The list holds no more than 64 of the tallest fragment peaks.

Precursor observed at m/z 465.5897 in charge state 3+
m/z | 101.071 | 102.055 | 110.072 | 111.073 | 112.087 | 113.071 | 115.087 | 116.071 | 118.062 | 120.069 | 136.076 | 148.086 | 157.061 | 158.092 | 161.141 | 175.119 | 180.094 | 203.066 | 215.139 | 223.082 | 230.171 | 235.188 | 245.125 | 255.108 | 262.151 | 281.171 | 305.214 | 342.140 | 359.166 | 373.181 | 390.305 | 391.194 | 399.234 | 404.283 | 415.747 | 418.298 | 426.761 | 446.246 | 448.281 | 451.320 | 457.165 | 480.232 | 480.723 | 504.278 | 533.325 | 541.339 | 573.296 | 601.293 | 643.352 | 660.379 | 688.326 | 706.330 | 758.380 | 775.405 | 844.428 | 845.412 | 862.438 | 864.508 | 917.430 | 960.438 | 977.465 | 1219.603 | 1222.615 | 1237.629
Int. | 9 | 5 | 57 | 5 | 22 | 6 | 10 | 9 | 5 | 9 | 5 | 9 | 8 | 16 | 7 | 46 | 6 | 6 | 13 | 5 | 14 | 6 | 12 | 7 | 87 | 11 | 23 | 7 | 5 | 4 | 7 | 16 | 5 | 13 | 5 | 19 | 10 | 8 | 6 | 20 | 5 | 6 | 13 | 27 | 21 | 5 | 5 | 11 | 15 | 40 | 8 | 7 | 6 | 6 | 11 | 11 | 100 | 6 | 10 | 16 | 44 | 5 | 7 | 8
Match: (+304.21)-LN(+0.98)SDRLESR [almost certain]
Modifications: a TMTpro tag on the N-terminus and deamidation on N2; Calculated mass: 1393.7486 Da; Precursor mass error: -0.9 ppm; Backbone bonds with an ion: 8 of 8; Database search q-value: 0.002; Source protein: Unconventional myosin-XVIIIa (MYO18A, Q92614); Species: Homo sapiens; Observed mass: 1393.747 Da; Order not fixed by the main ion series: none
Ions assigned: 862.438 y7, 262.151 y2, 175.119 y1, 977.465 y8, 660.379 y5, 504.278 y4, 305.214 tag ion, 112.087 imm R-17, 533.325 b2, 418.298 b1, 391.194 y3, 158.092 y1-17, 960.438 y8-17, 643.352 y5-17, 480.723 y8-17(2+), 245.125 y2-17, 845.412 y7-17, 844.428 y7-18, 446.246 b5(2+), 390.305 a1, 758.380 y6-17, 480.232 y8-18(2+), 775.405 y6, 203.066 internal-N(+0.98)S, 359.166 internal-SDR, 399.234 internal-RLE, 102.055 imm E, 373.181 y3-18

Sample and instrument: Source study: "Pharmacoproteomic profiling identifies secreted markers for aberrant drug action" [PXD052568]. This one is from Homo sapiens. Recorded for this sample: strain: HepaRG. Protease: trypsin.